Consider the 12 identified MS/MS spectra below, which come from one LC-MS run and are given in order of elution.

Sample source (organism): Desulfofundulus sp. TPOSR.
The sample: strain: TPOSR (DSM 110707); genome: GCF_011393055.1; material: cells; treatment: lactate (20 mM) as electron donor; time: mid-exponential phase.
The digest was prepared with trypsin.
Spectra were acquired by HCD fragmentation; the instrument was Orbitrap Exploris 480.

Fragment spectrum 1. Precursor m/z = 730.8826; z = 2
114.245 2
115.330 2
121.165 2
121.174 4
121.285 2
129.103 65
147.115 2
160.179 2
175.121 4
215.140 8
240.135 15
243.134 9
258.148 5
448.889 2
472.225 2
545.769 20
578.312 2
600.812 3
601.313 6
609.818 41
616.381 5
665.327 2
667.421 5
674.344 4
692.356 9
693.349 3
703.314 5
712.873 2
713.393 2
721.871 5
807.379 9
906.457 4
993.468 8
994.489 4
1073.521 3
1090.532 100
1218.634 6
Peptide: IEKPSVDNFQAGR (99%)
Fragment matches: 175.121 y_1; 215.140 a_2; 240.135 int. EK-18; 243.134 b_2; 258.148 int. EK; 545.769 y_10^2; 578.312 y_5; 600.812 y_11-18^2; 601.313 y_11-17^2; 609.818 y_11^2; 665.327 y_12-18^2; 674.344 y_12^2; 692.356 y_6; 721.871 precursor-18^2; 807.379 y_7; 906.457 y_8; 993.468 y_9; 1073.521 y_10-17; 1090.532 y_10; 1218.634 y_11

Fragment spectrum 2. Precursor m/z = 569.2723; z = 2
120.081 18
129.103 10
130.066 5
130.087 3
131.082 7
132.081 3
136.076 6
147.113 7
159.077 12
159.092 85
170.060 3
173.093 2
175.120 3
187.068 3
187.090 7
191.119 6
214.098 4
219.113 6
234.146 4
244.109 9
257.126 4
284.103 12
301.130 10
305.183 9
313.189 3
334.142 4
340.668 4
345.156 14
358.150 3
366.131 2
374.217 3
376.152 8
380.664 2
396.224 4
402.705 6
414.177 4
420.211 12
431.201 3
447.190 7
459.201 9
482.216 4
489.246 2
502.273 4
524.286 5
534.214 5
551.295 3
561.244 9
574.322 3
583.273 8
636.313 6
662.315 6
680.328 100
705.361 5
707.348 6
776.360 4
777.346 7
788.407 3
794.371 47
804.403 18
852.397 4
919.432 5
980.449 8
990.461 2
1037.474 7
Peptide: DAVM[Oxidation]MVEAGAK (85%)
Fragment matches: 129.103 y_1-18; 130.087 y_1-17; 147.113 y_1; 159.077 a_2; 574.322 y_6; 705.361 y_7; 852.397 y_8

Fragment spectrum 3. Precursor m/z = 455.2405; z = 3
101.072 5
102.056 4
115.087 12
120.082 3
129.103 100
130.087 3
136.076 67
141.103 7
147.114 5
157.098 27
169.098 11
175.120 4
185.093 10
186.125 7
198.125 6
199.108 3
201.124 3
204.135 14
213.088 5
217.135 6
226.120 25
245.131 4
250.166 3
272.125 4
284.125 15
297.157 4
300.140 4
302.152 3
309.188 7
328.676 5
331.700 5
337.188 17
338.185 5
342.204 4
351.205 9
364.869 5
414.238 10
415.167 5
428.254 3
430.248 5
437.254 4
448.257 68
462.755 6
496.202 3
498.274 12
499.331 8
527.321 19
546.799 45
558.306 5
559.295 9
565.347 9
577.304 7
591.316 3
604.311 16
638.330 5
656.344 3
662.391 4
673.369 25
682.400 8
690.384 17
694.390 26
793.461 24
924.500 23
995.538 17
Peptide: GVDPAMVEKVYR (99%)
Fragment matches: 102.056 Imm-E; 129.103 a_2; 136.076 Imm-Y; 141.103 int. PA-28; 157.098 b_2; 169.098 int. PA; 175.120 y_1; 185.093 int. DP-28; 213.088 int. DP; 272.125 b_3; 284.125 int. DPA; 300.140 int. PAM; 302.152 int. AMV; 338.185 y_2; 364.869 y_9^3; 415.167 int. DPAM; 437.254 y_3; 462.755 y_7^2; 498.274 y_8^2; 546.799 y_9^2; 565.347 y_4; 604.311 y_10^2; 656.344 int. PAMVEK; 694.390 y_5; 793.461 y_6; 924.500 y_7; 995.538 y_8
Probably co-isolated: GKEVLYPQPFGK, 3+, precursor 454.92. Ions: 147.114 y_1; 186.125 b_2; 204.135 y_2; 351.205 y_3; 414.238 b_4; 448.257 y_4; 527.321 b_5; 673.369 y_6; 690.384 b_6

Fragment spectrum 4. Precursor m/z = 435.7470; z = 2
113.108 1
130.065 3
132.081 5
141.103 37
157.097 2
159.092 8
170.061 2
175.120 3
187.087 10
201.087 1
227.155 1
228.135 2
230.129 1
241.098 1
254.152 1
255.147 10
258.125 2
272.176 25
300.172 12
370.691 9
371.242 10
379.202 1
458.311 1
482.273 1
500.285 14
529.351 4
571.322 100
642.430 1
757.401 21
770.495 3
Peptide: LWAEVPR (99%)
Fragment matches: 159.092 Imm-W; 175.120 y_1; 201.087 int. AE; 230.129 int. WA-28; 255.147 y_2-17; 258.125 int. WA; 272.176 y_2; 300.172 b_2; 370.691 y_6-17^2; 371.242 y_3; 379.202 y_6^2; 482.273 y_4-18; 500.285 y_4; 571.322 y_5; 757.401 y_6

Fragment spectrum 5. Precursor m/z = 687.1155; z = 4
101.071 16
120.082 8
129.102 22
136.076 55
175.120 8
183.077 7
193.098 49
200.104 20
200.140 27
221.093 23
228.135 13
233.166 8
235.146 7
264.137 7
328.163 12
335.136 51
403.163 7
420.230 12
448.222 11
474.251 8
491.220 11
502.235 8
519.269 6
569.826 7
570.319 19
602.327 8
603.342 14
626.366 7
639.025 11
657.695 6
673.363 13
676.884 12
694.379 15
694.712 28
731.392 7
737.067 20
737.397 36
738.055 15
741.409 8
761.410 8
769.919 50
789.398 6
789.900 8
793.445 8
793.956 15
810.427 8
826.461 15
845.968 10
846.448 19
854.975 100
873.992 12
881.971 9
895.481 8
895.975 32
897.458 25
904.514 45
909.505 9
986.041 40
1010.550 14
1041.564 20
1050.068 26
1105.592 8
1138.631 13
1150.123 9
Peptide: GYNIAQQYVGLGETIKLSHAQEVAR (99%)
Fragment matches: 101.071 Imm-Q; 136.076 Imm-Y; 175.120 y_1; 193.098 a_2; 200.104 int. AQ; 200.140 int. NI-28; 221.093 b_2; 228.135 int. NI; 328.163 int. AQQ; 335.136 b_3; 448.222 b_4; 502.235 b_5-17; 569.826 y_10^2; 570.319 y_16^3; 602.327 y_5; 603.342 y_17^3; 626.366 y_11^2; 657.695 y_18^3; 673.363 y_6; 676.884 y_12^2; 741.409 y_13^2; 761.410 y_14-17^2; 769.919 y_14^2; 810.427 y_7; 826.461 y_15^2; 845.968 y_16-18^2; 854.975 y_16^2; 897.458 y_8; 904.514 y_17^2; 986.041 y_18^2; 1010.550 y_9; 1041.564 y_19-17^2; 1050.068 y_19^2; 1105.592 y_20-17^2; 1138.631 y_10

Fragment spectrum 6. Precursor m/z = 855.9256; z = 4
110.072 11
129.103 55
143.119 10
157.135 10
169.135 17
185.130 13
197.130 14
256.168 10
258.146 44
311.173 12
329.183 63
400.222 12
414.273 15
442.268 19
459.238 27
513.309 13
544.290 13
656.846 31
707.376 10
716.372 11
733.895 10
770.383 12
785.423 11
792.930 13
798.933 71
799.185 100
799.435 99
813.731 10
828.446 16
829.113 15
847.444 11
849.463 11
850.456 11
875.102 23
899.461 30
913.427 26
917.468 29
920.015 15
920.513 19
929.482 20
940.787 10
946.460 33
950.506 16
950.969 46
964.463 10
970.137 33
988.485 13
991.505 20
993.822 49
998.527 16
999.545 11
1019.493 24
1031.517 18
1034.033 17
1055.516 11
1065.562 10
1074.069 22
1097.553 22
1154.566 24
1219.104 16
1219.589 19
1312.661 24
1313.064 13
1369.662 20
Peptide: SGIAIAAVDWEGNVHPDQFTPQHTFGNVREK (99%)
Fragment matches: 110.072 Imm-H; 129.103 y_1-18; 256.168 int. AIA; 258.146 b_3; 311.173 b_4-18; 329.183 b_4; 414.273 a_5; 442.268 b_5; 513.309 b_6; 544.290 y_9^2; 656.846 y_11^2; 707.376 y_12^2; 849.463 y_7; 875.102 y_22^3; 913.427 y_23^3; 946.460 y_24^3; 950.506 y_8; 950.969 y_16^2; 970.137 y_25^3; 993.822 y_26^3; 1019.493 y_17^2; 1031.517 y_27^3; 1154.566 y_20^2; 1219.104 y_21^2; 1312.661 y_11; 1369.662 y_23^2

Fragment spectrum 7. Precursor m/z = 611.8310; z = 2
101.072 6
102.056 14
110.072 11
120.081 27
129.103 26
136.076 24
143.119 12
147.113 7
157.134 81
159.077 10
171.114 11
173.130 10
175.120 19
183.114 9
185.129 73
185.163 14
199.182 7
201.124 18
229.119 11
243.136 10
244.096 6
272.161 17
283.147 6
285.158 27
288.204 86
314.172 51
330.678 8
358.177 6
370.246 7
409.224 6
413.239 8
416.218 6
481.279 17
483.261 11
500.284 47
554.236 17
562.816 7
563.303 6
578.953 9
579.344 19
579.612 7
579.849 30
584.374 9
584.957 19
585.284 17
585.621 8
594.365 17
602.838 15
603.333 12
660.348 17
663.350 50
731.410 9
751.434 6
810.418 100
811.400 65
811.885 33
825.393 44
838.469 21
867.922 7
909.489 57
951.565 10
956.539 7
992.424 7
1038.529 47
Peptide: ALEVFYPDIR (99%)
Fragment matches: 102.056 Imm-E; 120.081 Imm-F; 136.076 Imm-Y; 157.134 a_2; 175.120 y_1; 185.129 b_2; 201.124 int. EV-28; 229.119 int. EV; 243.136 int. LE; 288.204 y_2; 314.172 b_3; 413.239 b_4; 483.261 y_4-17; 500.284 y_4; 663.350 y_5; 810.418 y_6; 909.489 y_7; 1038.529 y_8

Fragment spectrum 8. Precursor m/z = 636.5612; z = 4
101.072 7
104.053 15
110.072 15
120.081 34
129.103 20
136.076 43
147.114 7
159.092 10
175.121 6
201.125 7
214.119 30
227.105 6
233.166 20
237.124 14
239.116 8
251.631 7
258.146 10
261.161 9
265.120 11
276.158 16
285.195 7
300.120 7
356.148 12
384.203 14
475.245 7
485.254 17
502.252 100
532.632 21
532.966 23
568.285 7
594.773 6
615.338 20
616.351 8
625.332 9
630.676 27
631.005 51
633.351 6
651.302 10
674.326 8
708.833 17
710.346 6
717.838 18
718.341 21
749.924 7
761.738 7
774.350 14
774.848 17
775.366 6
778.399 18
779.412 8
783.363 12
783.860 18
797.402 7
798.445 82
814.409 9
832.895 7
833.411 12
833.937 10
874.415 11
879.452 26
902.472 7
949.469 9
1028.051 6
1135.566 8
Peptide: FVHTPMVHWPDSMVTYIPEEK (99%)
Fragment matches: 104.053 Imm-M; 110.072 Imm-H; 120.081 Imm-F; 129.103 y_1-18; 136.076 Imm-Y; 147.114 y_1; 159.092 Imm-W; 201.125 int. VT; 227.105 int. PE; 237.124 int. TY-28; 239.116 int. HT; 251.631 y_4^2; 258.146 y_2-18; 265.120 int. TY; 276.158 y_2; 300.120 int. PDS; 356.148 int. PEE; 384.203 b_3; 475.245 b_8^2; 485.254 b_4; 502.252 y_4; 568.285 b_9^2; 615.338 y_5; 674.326 b_11^2; 708.833 b_12-18^2; 717.838 b_12^2; 718.341 b_12^2 isotope; 774.350 b_13-18^2; 774.848 b_13-18^2 isotope; 778.399 y_6; 783.363 b_13^2; 783.860 b_13^2 isotope; 832.895 b_14^2; 874.415 b_15-18^2; 879.452 y_7; 949.469 b_8; 1135.566 b_9

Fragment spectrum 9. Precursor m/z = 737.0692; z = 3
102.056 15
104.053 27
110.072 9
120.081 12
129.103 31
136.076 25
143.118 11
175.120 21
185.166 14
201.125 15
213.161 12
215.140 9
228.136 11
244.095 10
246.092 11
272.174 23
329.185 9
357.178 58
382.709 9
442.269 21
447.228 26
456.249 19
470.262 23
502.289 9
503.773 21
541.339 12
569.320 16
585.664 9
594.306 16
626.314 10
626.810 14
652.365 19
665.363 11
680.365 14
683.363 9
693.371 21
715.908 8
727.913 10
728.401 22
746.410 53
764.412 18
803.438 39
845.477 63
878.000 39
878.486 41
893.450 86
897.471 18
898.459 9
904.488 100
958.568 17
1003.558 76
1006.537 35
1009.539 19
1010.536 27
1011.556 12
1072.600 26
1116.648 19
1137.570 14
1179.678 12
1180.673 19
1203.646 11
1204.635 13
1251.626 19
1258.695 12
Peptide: RPEPNVAEIMNIVGDIEGKK (90%)
Fragment matches: 102.056 Imm-E; 104.053 Imm-M; 129.103 y_1-18; 382.709 b_7^2; 447.228 b_8^2; 503.773 b_9^2; 594.306 b_5; 626.314 b_11^2; 626.810 b_11^2 isotope; 693.371 b_6; 728.401 y_7-18; 746.410 y_7; 764.412 b_7; 845.477 y_8; 893.450 b_8; 958.568 y_9; 1006.537 b_9; 1072.600 y_10; 1137.570 b_10; 1203.646 y_11; 1251.626 b_11

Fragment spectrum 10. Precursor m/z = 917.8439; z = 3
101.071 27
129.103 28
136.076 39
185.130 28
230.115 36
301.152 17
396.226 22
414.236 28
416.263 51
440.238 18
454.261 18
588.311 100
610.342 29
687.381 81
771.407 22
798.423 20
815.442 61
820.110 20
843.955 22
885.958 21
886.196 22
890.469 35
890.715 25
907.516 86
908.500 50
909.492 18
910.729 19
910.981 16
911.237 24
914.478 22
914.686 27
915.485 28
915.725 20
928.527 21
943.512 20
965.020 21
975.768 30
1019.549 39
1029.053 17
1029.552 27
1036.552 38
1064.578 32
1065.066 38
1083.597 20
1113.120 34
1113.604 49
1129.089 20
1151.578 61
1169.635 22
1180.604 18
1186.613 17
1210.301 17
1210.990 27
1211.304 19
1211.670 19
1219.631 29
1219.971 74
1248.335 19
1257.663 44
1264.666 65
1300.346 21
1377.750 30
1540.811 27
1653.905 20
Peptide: LATQIGSGLTGVLYILDEPSIGLHQR (90%)
Fragment matches: 101.071 Imm-Q; 136.076 Imm-Y; 185.130 b_2; 301.152 int. ATQ; 396.226 b_4-18; 414.236 b_4; 440.238 y_3; 454.261 y_8^2; 610.342 y_5; 890.469 y_8-17; 907.516 y_8; 1036.552 y_9; 1113.120 y_21^2; 1151.578 y_10; 1169.635 y_22^2; 1264.666 y_11; 1377.750 y_12; 1540.811 y_13; 1653.905 y_14
Probably co-isolated: MNLRPEEISSIIRQQIEKYQAQIEMRDVGTVIQVGDGIAR, 5+, precursor 917.69. Ions: 416.263 y_4; 588.311 y_6; 687.381 y_7; 815.442 y_8; 928.527 y_9

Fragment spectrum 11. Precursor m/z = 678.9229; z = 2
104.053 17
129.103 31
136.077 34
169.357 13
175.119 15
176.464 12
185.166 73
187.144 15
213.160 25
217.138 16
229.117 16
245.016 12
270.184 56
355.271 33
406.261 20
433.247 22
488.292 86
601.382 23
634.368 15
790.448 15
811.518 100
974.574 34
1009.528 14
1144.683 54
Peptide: LVGLYPLLPLMK (99%)
Fragment matches: 104.053 Imm-M; 129.103 y_1-18; 136.077 Imm-Y; 185.166 a_2; 213.160 b_2; 270.184 b_3; 406.261 y_7^2; 433.247 int. VGLY; 488.292 y_4; 601.382 y_5; 811.518 y_7; 974.574 y_8; 1144.683 y_10

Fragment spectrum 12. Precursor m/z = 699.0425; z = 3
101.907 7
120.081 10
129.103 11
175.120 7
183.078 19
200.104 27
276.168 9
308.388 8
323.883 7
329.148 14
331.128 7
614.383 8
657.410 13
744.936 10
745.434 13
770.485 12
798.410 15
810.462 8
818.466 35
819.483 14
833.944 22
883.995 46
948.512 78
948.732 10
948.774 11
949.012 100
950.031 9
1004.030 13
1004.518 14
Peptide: AQEMFNFLVIRDLLETR (90%)
Fragment matches: 120.081 Imm-F; 175.120 y_1; 183.078 b_2-17; 200.104 b_2; 276.168 y_2; 329.148 b_3; 614.383 y_10^2; 744.936 y_12^2; 745.434 y_12^2 isotope; 818.466 y_13^2; 883.995 y_14^2; 948.512 y_15^2; 949.012 y_15^2 isotope; 1004.030 y_16-17^2